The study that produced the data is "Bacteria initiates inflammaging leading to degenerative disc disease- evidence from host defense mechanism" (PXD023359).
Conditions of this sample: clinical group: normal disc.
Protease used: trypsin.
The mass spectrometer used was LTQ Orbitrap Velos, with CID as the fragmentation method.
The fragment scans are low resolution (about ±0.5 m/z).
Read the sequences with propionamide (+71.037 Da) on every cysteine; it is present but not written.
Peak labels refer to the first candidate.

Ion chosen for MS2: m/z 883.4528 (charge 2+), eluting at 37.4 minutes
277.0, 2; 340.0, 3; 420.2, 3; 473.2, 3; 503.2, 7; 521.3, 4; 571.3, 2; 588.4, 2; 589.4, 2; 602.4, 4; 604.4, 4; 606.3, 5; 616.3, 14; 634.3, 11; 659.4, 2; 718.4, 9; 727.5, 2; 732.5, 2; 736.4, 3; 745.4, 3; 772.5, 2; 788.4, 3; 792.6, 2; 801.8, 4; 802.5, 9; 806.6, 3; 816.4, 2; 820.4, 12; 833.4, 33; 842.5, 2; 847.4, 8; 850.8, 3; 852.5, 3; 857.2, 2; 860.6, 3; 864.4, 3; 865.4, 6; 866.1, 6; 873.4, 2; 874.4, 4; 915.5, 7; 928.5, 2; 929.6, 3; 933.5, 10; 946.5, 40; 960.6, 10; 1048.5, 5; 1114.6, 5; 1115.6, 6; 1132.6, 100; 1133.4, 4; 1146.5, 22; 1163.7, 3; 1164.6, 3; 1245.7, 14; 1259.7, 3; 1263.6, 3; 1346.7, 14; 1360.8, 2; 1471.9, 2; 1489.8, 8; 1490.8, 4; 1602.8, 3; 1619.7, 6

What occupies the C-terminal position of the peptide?
K, that is, lysine.

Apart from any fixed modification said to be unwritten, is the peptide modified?
Yes, the peptide is modified: methylation on E3.

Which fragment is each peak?
y5 (604.4) | y6 (718.4) | y7 (833.4) | y8 (946.5) | y9 (1132.6) | y10 (1245.7) | y11 (1346.7) | y12 (1489.8) | y12^2 (745.4) | y13^2 (801.8) | b2 (277.0) | b3 (420.2) | b4 (521.3) | b5 (634.3) | b6 (820.4) | b7 (933.5) | b8 (1048.5) | b10 (1263.6) | b12 (1490.8) | b13 (1619.7) | y7-NH3 (816.4) | y8-H2O (928.5) | y9-H2O (1114.6) | y9-NH3 (1115.6) | y12-H2O (1471.9) | y12-H2O^2 (736.4) | b5-H2O (616.3) | b6-H2O (802.5) | b7-H2O (915.5) | a5 (606.3) | y9+i (1133.4)

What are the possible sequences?
YLE[Methyl]TLWLDNTNLEK
Confidence in the match: fairly confident, 90%

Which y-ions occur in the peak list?
y5, y6, y7, y8, y9, y10, y11, y12 and y13.